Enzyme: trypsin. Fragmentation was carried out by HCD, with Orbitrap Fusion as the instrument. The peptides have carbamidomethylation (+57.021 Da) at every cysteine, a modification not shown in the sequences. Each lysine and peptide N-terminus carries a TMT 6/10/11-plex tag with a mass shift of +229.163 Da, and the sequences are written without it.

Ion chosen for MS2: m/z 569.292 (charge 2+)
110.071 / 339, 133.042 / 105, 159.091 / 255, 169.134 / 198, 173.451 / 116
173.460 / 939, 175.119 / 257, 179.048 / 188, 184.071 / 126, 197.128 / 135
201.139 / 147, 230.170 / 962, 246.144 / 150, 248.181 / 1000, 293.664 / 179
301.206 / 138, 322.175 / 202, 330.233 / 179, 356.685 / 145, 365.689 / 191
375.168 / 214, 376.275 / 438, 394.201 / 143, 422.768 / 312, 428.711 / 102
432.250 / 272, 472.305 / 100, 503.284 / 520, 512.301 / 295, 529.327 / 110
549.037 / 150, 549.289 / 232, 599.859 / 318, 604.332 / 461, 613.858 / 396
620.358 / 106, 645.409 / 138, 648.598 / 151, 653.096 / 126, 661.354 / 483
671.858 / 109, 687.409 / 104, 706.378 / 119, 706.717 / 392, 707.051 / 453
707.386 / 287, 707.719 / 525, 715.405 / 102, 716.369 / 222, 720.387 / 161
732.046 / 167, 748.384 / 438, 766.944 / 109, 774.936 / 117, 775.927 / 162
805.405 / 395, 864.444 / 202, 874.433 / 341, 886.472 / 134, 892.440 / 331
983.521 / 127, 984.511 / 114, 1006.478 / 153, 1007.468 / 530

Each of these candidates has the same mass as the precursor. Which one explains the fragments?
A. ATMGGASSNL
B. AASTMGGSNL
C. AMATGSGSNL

The answer is AMATGSGSNL, option C. The number of matched b and y ions is 5 for A, 6 for B and 10 for C.

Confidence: 0.99
Identified fragments: 230.170 [whole tag], 246.144 [y2], 301.206 [b1], 432.250 [b2], 503.284 [b3], 604.332 [b4], 661.354 [b5], 720.387 [a6], 748.384 [b6], 805.405 [b7], 864.444 [a8], 874.433 [b8-H2O], 892.440 [b8], 1006.478 [b9]